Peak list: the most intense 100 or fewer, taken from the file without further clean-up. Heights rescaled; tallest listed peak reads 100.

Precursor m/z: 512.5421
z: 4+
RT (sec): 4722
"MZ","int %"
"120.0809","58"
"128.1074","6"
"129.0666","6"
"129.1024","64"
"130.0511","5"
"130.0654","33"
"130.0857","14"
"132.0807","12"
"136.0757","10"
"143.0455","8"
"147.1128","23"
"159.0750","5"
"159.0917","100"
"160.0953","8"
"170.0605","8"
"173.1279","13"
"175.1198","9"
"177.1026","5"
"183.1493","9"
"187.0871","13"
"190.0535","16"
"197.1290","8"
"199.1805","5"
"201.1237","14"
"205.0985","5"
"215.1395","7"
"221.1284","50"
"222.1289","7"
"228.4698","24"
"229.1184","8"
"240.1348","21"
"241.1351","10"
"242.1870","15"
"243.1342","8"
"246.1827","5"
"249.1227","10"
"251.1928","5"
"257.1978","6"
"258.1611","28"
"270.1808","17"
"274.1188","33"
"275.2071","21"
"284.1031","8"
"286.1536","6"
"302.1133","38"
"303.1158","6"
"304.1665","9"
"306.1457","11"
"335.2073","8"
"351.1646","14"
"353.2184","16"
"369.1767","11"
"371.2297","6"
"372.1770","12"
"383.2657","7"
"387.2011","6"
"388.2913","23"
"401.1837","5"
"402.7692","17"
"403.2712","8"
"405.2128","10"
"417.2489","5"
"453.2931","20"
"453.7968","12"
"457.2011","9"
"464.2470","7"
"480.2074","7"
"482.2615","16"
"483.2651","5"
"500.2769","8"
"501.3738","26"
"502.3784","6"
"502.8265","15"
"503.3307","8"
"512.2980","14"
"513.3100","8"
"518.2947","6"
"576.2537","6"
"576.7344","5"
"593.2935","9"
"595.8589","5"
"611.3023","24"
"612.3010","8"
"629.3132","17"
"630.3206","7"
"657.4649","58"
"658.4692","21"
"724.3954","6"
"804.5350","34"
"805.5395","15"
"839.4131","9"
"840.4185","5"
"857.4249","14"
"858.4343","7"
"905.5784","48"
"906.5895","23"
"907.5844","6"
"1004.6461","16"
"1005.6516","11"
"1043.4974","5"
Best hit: EKLEEIDWVTFGVILKK
Conf.: 0.99
Molecular formula: C97H155N21O27; Precursor mass error: -0.4 ppm; Bond coverage: 12 of 16; Taxon: Homo sapiens
Identified fragments: 120.0809 (immonium F), 129.1024 (y1-H2O), 130.0857 (y1-NH3), 147.1128 (y1), 159.0917 (immonium W), 160.0953 (immonium W M+1), 173.1279 (internal VT-CO), 177.1026 (internal FG-CO), 201.1237 (internal VT), 205.0985 (internal FG), 215.1395 (internal LE-CO), 221.1284 (internal TF-CO), 229.1184 (internal ID), 240.1348 (b2-H2O), 242.1870 (internal KL), 243.1342 (internal LE), 249.1227 (internal TF), 251.1928 (y4(2+)), 257.1978 (y2-H2O), 258.1611 (internal WV-CO), 270.1808 (internal GVI), 274.1188 (internal DW-CO), 275.2071 (y2), 286.1536 (internal WV), 302.1133 (internal DW), 303.1158 (internal DW M+1), 304.1665 (internal FGV), 306.1457 (internal TFG), 353.2184 (b3-H2O), 371.2297 (b3), 372.1770 (internal LEE), 383.2657 (internal GVIL), 387.2011 (internal WVT), 388.2913 (y3), 401.1837 (internal DWV), 402.7692 (y7(2+)), 403.2712 (y7(2+) M+1), 405.2128 (internal VTFG), 417.2489 (internal FGVI), 453.2931 (y8(2+)), 453.7968 (y8(2+) M+1), 482.2615 (b4-H2O), 483.2651 (b4-H2O M+1), 500.2769 (b4), 501.3738 (y4), 502.3784 (y4 M+1), 502.8265 (y9(2+)), 503.3307 (y9(2+) M+1), 595.8589 (y10(2+)), 611.3023 (b5-H2O), 612.3010 (b5-H2O M+1), 629.3132 (b5), 630.3206 (b5 M+1), 657.4649 (y6), 658.4692 (y6 M+1), 724.3954 (b6-H2O), 804.5350 (y7), 805.5395 (y7 M+1), 839.4131 (b7-H2O), 840.4185 (b7-H2O M+1), 857.4249 (b7), 858.4343 (b7 M+1), 905.5784 (y8), 906.5895 (y8 M+1), 1004.6461 (y9), 1005.6516 (y9 M+1), 1043.4974 (b8)

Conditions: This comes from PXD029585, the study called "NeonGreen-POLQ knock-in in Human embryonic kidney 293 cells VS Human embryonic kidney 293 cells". Sample species: Homo sapiens. The digestion used trypsin. These are HCD spectra acquired on Orbitrap Exploris 480.